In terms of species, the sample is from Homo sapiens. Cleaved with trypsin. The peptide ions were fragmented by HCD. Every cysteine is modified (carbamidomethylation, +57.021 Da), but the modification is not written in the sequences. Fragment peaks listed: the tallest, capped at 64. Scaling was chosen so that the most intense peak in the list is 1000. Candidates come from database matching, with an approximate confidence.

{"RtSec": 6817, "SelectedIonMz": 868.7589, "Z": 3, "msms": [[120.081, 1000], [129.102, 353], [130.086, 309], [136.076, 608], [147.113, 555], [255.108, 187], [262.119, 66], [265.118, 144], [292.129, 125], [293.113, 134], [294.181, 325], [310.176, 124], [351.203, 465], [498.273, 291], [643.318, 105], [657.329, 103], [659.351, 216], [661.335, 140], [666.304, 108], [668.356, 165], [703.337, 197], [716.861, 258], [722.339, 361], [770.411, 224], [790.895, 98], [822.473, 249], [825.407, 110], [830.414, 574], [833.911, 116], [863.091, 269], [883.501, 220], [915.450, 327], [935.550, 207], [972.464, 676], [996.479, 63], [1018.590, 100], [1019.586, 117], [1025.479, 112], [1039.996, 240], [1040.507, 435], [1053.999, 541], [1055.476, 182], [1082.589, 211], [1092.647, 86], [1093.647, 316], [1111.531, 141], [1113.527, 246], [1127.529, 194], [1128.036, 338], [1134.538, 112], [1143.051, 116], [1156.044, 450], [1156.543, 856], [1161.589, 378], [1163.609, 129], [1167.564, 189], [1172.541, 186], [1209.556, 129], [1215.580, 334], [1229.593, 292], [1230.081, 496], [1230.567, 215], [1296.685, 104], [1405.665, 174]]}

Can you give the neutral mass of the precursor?
Neutral mass: 2603.255 Da; formula: (m/z − 1.00728) × 3.

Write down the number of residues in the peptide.
It has 21 residues.

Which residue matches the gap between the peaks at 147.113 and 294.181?
A residue mass of 147.068, that of phenylalanine (F), matches the observed gap of 147.068.

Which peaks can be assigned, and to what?
120.08 imm F | 129.10 y1-H2O | 130.09 y1-NH3 | 136.08 imm Y | 147.11 y1 | 255.11 b2-NH3 | 294.18 y2 | 351.20 y3 | 498.27 y4 | 657.33 b6 | 659.35 b11²⁺ | 661.34 y5 | 716.86 b12²⁺ | 722.34 y11²⁺ | 770.41 b7 | 825.41 b14-NH3²⁺ | 830.41 y20³⁺ | 833.91 b14²⁺ | 863.09 precursor-NH3³⁺ | 883.50 b8 | 915.45 b15²⁺ | 972.46 b16²⁺ | 1025.48 y8 | 1054.00 b17²⁺ | 1127.53 b18²⁺ | 1128.04 b18²⁺+i | 1156.04 b19²⁺ | 1156.54 b19²⁺+i | 1161.59 b10 | 1172.54 y9 | 1229.59 b20²⁺

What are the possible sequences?
* DRLNSAIIYDRDFSYNYFGFK (prob. 99%)